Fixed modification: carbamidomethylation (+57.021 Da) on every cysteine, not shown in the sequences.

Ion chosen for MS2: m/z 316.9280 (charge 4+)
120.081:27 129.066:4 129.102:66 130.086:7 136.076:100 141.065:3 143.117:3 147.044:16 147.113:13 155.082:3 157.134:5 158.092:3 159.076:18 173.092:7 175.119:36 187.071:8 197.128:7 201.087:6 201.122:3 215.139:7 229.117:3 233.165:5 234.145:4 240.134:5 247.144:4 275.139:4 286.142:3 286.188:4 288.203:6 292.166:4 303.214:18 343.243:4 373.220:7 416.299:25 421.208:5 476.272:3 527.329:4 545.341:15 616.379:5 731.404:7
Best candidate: YKELDAELKR
How sure: confident, 98%
Formula: C56H93N15O18
Bond coverage: 8 of 9
Assigned peaks: immonium Y at 136.08 | y1-NH3 at 158.09 | internal DA-CO at 159.08 | internal AE-CO at 173.09 | y1 at 175.12 | internal DA at 187.07 | internal AE at 201.09 | internal LD-CO at 201.12 | internal LD at 229.12 | b2-NH3 at 275.14 | y2-NH3 at 286.19 | b2 at 292.17 | y2 at 303.21 | y3 at 416.30 | b3 at 421.21 | y4-H2O at 527.33 | y4 at 545.34 | y5 at 616.38 | y6 at 731.40

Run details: The proteins had been digested by trypsin. For these measurements the instrument was Q Exactive HF and fragmentation was done by HCD.